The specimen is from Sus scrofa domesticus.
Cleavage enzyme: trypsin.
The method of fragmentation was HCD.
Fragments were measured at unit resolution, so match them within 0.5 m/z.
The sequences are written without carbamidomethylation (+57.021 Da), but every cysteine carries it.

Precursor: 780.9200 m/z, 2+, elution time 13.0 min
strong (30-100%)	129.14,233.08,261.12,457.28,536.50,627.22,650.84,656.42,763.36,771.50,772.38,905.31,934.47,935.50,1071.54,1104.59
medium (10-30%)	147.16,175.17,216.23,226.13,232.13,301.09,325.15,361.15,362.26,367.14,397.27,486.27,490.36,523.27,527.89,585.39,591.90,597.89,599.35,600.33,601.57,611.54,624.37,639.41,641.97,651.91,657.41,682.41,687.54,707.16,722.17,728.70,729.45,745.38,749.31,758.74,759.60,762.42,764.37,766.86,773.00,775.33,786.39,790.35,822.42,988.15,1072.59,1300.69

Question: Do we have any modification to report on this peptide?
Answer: Nope.

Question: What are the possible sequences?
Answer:
#1 FLTQHYDAKPKGR [0.99]

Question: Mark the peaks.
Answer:
y1	175.17
y2	232.13
a2	233.08
b2	261.12
b3	362.26
y4	457.28
b4	490.36
y9 2+	536.50
y5	585.39
a5	599.35
b5	627.22
y6-NH3	639.41
y11 2+	650.84
y6	656.42
y6 isotope	657.41
a6	762.42
y7	771.50
b6	790.35
b7	905.31
y8	934.47
y8 isotope	935.50
y9	1071.54
y9 isotope	1072.59
b9	1104.59
y11	1300.69

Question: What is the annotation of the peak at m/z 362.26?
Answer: m/z: 362.26 | Ion: b3 | Description: the first 3 residues (FLT), charge 1+

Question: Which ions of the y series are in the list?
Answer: y1, y2, y4, y5, y6, y7, y8, y9 and y11.

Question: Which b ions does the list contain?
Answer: b2, b3, b4, b5, b6, b7 and b9.